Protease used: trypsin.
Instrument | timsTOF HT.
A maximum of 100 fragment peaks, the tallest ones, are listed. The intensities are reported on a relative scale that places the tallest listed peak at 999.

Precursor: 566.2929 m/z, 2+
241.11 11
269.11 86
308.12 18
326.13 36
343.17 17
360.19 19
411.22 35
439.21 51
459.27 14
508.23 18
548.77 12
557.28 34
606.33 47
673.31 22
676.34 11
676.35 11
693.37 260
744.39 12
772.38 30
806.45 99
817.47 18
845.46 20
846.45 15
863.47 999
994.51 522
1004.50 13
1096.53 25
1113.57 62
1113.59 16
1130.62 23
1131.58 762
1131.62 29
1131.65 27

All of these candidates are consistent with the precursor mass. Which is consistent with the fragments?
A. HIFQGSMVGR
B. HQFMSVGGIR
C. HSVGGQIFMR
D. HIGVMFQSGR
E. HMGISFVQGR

HMGISFVQGR, candidate E.

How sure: 99%
Matched peaks: y8 at 863.47 | precursor at 1131.58 | y9 at 994.51 | y6 at 693.37 | y7 at 806.45 | b2 at 269.11 | b4 at 439.21 | y5 at 606.33 | b3 at 326.13 | a4 at 411.22 | precursor-H2O^2 at 557.28 | b7 at 772.38 | b6 at 673.31 | y8-H2O at 845.46 | y3 at 360.19 | b5-H2O at 508.23 | b3-H2O at 308.12 | y3-NH3 at 343.17 | y8-NH3 at 846.45 | y4 at 459.27 | a7 at 744.39 | a2 at 241.11 | y6-NH3 at 676.34